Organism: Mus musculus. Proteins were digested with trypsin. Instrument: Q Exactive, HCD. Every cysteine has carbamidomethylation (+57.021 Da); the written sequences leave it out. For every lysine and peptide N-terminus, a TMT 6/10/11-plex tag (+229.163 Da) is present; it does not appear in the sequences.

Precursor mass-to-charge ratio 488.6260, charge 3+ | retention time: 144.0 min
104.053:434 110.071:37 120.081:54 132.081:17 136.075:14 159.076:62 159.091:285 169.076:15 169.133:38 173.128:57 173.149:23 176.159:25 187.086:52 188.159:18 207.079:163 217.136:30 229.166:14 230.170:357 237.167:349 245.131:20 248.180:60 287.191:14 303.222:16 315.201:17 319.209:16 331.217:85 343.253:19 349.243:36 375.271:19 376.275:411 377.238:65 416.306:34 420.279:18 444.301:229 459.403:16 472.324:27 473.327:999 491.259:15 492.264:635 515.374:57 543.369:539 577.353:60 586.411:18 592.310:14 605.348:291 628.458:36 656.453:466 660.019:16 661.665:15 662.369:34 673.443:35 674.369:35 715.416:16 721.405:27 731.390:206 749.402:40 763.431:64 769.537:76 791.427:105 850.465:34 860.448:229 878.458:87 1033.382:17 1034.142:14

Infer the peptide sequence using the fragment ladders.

The neutral mass calculated from the precursor m/z 488.6260 and charge 3+ is 1462.856 Da.

y ions: C-terminus first, starting mass water plus a proton (19.018):
y1 376.275: +357.257 = K(+229.16)
y2 473.327: +97.052 = P
y3 586.411: +113.084 = L/I
y4 673.443: +87.032 = S
From the end of the y ladder to the whole peptide (MH+): 790.42 = residues left unassigned

b ladder from the N-terminus, baseline proton = 1.007:
b1 377.238: +376.231 = F with the terminal +229.16
b2 492.264: +115.026 = D
b3 605.348: +113.084 = L/I
b4 791.427: +186.079 = W
b5 878.458: +87.031 = S
Last b ion to whole peptide (MH+, less water): 567.39 = residues left unassigned

The match is the peptide FDLWSLPK. Its calculated mass is 1462.859 Da. Note that the steps do not separate L from I.

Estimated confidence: 99%
Assigned peaks:
* 376.28 = y1
* 473.33 = y2
* 237.17 = y2(2+)
* 586.41 = y3
* 673.44 = y4
* 377.24 = b1
* 492.26 = b2
* 605.35 = b3
* 791.43 = b4
* 878.46 = b5
* 860.45 = b5-18
* 349.24 = a1
* 577.35 = a3
* 763.43 = a4
* 850.47 = a5
* 120.08 = immonium F
* 159.09 = immonium W
* 230.17 = whole tag